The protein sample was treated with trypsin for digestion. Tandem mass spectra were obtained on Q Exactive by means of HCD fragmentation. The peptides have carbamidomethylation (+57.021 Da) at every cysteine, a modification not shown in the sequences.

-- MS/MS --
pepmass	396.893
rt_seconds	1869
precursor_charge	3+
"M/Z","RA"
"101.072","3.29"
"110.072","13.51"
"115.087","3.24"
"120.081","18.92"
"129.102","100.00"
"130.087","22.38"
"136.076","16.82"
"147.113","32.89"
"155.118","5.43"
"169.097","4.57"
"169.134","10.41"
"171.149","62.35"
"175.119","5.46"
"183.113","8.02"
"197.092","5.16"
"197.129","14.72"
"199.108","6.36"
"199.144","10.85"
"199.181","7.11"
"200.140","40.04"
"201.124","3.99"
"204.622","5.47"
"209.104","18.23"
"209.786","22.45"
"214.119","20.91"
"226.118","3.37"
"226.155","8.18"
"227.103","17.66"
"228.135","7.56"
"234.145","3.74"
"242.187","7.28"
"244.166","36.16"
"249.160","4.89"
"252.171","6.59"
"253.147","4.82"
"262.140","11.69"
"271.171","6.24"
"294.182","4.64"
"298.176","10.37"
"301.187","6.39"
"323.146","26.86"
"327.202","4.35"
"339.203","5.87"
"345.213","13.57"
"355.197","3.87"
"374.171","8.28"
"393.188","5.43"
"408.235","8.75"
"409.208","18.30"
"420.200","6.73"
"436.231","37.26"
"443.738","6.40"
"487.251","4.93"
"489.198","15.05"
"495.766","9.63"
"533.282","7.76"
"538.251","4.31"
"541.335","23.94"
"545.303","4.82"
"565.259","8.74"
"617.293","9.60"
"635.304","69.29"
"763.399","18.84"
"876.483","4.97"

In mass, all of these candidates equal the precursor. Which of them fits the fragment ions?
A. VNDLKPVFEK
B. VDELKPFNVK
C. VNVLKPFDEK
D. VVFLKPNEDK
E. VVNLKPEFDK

Option E: VVNLKPEFDK.

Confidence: 99%
Assignments: y1 147.113; y2 262.140; y3 409.208; y4 538.251; y5 635.304; y6 763.399; y7 876.483; y8²⁺ 495.766; y9²⁺ 545.303; b2 199.144; y1-H2O 129.102; y1-NH3 130.087; y5-H2O 617.293; y8-NH3²⁺ 487.251; a2 171.149; internal-VNL 327.202; internal-KPE 355.197; internal-PEF 374.171; internal-PEFD 489.198; immonium F 120.081